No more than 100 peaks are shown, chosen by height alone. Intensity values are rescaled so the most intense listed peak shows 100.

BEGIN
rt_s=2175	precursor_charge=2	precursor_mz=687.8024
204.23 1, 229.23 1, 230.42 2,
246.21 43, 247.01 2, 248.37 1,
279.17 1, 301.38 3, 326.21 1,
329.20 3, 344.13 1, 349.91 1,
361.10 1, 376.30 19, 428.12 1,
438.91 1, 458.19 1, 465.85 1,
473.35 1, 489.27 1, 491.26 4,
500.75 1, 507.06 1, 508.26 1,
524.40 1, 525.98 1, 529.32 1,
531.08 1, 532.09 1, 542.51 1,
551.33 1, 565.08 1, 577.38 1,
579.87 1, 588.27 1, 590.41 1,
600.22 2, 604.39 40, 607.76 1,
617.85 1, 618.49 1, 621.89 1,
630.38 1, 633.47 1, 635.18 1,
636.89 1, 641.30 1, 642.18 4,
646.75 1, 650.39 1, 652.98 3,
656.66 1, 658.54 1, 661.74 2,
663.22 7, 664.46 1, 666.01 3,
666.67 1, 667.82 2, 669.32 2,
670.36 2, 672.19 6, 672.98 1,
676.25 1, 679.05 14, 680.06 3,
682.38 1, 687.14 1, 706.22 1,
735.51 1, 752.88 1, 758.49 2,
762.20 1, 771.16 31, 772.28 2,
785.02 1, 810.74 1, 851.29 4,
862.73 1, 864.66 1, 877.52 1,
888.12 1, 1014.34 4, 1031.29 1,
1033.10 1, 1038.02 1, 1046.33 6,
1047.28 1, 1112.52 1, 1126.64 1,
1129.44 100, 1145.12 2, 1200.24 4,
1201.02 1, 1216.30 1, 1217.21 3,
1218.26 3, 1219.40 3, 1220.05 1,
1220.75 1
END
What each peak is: y2 (246.21), b1 (329.20), b3 (604.39), a4 (663.22), precursor-H2O^2 (679.05), y6 (771.16), y6 isotope (772.28), b5 (851.29), b6 (1014.34), y8 (1046.33), y8 isotope (1047.28), b7 (1129.44)
Candidates, best first:
* [+229.1629]-VC[+57.0215]DSC[+57.0215]YDAR (high, 99%)
Molecular formula: C52[13C]4H88N15[15N]O20S2 | Mass error: -0.3 ppm | Bonds covered: 5 of 8 | Neutral mass: 1373.590 Da | Order not fixed by the main ion series: C2-D3, S4-C5, A8-R9

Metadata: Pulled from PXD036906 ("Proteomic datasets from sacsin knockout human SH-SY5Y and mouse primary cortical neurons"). Species: Mus musculus. The proteins underwent trypsin digestion. For these spectra the fragmentation method was CID. Low-resolution MS/MS; allow 0.5 m/z on fragment masses.